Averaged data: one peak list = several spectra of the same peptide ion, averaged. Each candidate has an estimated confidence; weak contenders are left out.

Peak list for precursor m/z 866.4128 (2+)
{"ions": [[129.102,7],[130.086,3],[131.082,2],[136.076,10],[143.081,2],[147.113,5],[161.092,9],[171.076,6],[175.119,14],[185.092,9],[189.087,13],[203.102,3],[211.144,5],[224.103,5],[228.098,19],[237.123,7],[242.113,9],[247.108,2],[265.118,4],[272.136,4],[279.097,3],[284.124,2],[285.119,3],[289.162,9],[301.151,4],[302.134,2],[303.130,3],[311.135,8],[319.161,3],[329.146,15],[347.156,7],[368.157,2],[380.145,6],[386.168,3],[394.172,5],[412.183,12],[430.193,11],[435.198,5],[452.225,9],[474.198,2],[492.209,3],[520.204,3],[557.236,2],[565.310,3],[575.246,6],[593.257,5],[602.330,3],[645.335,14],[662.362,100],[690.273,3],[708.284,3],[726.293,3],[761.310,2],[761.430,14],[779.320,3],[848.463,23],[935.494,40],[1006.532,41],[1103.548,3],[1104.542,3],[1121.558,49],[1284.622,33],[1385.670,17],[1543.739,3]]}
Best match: TSGTTYDASSVPLYNR, confident
PTMs: none
Molecular formula: C74H114N20O28
Monoisotopic mass: 1730.8111 Da
Share of listed intensity explained: 84%
Bond coverage: 13 of 15
Source protein: Dipeptide-binding protein (dppA, P23847)
Assignments:
175.12,y1
289.16,y2
452.23,y3
565.31,y4
662.36,y5
761.43,y6
848.46,y7
935.49,y8
1006.53,y9
1121.56,y10
1284.62,y11
1385.67,y12
1543.74,y14
189.09,b2
347.16,b4
726.29,b7
272.14,y2-17
435.20,y3-17
645.34,y5-17
1103.55,y10-18
1104.54,y10-17
171.08,b2-18
228.10,b3-18
329.15,b4-18
430.19,b5-18
593.26,b6-18
708.28,b7-18
779.32,b8-18
161.09,a2
319.16,a4
185.09,TT-18 internal
203.10,TT internal
211.14,PL internal
237.12,TY-28 internal
247.11,TY-18 internal
265.12,TY internal
279.10,YD internal
380.15,TYD internal
136.08,immonium Y

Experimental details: Source organism: Escherichia coli. How were the ions fragmented? By HCD.